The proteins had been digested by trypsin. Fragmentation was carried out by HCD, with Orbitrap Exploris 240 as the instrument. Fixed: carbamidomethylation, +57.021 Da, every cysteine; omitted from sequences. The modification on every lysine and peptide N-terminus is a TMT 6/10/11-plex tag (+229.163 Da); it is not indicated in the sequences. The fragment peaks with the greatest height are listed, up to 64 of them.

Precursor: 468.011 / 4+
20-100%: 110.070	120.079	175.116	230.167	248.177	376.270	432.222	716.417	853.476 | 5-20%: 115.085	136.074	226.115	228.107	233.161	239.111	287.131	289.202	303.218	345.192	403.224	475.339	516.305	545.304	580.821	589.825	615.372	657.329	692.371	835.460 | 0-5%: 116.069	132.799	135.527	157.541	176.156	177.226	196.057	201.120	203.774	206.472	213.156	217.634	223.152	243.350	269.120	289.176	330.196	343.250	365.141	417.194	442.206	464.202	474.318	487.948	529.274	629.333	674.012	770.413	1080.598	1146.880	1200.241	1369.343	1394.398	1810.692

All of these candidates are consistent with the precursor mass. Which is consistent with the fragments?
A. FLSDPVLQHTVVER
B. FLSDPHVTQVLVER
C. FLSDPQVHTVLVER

It's C: FLSDPQVHTVLVER. Matched b and y ions by option: 4 for A, 6 for B and 8 for C.

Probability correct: 99%
Marked peaks:
F immonium	120.079
H immonium	110.070
tag ion	230.167
y1	175.116
y7	853.476
y6	716.417
y4	516.305
internal PQ	226.115
y5	615.372
y3	403.224
b4	692.371
y7-H2O	835.460
internal HT	239.111
y2-NH3	287.131
y10-NH3²⁺	580.821
y9	1080.598
internal VL	213.156
internal LS	201.120